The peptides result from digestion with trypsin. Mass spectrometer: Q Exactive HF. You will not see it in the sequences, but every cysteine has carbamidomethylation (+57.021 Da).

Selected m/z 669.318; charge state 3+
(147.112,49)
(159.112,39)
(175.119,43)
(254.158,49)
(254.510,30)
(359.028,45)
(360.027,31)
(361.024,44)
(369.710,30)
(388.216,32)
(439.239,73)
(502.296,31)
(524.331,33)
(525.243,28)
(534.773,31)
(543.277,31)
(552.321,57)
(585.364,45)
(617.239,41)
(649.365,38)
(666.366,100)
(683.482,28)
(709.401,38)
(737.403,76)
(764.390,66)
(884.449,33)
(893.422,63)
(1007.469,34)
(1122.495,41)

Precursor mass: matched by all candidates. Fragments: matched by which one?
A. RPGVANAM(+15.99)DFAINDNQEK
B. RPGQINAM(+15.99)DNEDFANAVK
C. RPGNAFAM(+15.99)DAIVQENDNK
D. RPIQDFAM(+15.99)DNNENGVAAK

Option: B; peptide: RPGQINAM(+15.99)DNEDFANAVK. Counting the matched b and y ions gives 3 for A, 14 for B, 2 for C and 2 for D.

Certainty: 99%
What each peak is:
* 147.112 = y1+
* 159.112 = y3++
* 254.158 = b2+
* 439.239 = b4+
* 502.296 = y5+
* 524.331 = a5+
* 552.321 = b5+
* 649.365 = y6+
* 666.366 = b6+
* 737.403 = b7+
* 764.390 = y7+
* 884.449 = b8+
* 893.422 = y8+
* 1007.469 = y9+
* 1122.495 = y10+